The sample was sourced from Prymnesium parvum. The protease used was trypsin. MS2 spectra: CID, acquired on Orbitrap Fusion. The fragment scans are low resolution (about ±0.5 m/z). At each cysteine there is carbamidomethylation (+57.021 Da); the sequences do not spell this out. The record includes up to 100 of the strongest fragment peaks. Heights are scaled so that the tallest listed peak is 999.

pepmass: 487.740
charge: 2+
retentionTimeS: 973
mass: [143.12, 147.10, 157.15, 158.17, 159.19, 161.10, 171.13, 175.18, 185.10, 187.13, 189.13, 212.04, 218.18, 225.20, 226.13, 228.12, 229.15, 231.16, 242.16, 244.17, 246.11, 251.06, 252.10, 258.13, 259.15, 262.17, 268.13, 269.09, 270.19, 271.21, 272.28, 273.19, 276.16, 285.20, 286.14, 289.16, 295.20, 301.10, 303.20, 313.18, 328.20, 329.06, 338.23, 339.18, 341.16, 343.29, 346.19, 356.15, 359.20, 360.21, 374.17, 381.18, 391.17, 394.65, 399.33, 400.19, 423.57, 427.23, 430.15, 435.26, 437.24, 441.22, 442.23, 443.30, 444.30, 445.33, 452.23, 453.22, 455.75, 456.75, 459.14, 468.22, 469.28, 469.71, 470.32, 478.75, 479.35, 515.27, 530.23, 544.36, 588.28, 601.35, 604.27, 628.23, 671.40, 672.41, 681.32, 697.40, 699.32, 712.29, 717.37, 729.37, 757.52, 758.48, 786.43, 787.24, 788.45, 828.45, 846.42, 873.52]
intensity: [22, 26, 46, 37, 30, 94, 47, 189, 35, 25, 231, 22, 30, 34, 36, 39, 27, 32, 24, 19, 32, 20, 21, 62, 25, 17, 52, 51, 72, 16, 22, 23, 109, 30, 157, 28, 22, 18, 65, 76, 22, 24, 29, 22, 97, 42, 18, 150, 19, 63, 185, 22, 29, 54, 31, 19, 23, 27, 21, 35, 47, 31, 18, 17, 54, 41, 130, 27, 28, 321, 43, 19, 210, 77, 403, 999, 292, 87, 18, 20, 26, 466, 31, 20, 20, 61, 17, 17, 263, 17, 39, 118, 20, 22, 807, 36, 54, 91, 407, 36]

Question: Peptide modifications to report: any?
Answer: No.

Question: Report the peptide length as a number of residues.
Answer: The peptide has 10 residues.

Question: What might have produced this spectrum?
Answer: {"TSGGAPLDEK": "99%"}

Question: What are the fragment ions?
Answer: 478.75 (parent-18(2+)), 786.43 (y8), 601.35 (y5), 699.32 (b8), 189.13 (b2), 374.17 (b5), 286.14 (b4-17), 356.15 (b5-18), 729.37 (y7), 276.16 (y2), 161.10 (a2), 828.45 (b9), 303.20 (b4), 258.13 (y2-18), 672.41 (y6), 171.13 (b2-18), 228.12 (b3-18), 873.52 (y9), 787.24 (y8 iso1), 246.11 (b3), 218.18 (a3), 285.20 (b4-18), 391.17 (y3), 147.10 (y1)

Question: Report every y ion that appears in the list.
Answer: y1, y2, y3, y5, y6, y7, y8 and y9.

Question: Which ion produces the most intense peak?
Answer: m/z 478.75: parent-18(2+), the whole peptide after loss of water.